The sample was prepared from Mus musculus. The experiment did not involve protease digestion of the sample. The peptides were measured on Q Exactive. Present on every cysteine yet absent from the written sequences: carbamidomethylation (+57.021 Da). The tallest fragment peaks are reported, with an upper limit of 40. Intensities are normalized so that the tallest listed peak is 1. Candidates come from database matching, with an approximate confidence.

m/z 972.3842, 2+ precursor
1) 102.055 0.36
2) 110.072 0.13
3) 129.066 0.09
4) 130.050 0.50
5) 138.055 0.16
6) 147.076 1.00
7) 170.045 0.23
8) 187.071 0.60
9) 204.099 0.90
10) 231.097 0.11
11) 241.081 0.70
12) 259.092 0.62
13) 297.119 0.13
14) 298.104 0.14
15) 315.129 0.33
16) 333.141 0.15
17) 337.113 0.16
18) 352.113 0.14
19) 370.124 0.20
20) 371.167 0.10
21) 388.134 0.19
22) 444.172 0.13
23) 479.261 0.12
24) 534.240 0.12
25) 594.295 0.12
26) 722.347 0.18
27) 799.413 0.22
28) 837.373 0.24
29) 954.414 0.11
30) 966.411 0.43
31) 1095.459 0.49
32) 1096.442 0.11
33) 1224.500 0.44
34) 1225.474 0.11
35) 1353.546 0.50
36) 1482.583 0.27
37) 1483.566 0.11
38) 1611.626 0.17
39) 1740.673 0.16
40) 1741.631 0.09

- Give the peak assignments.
  y1: 147.076
y2: 204.099
y3: 333.141
b4: 479.261
b5: 594.295
b6: 722.347
b7: 837.373
b8: 966.411
b9: 1095.459
b10: 1224.500
b11: 1353.546
b12: 1482.583
b13: 1611.626
b14: 1740.673
y1-H2O: 129.066
y1-NH3: 130.050
y2-NH3: 187.071
y3-H2O: 315.129
y4-H2O: 444.172
internal EE-CO: 231.097
internal EE-H2O: 241.081
internal EE: 259.092
internal EEE-H2O: 370.124
internal EEE: 388.134
imm E: 102.055
imm H: 110.072

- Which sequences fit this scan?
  {"DLIHDQDEEEEEEEGQ": "confident"}

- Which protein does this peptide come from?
  NSFL1 cofactor p47 (Nsfl1c, Q9CZ44), residues 77 to 92.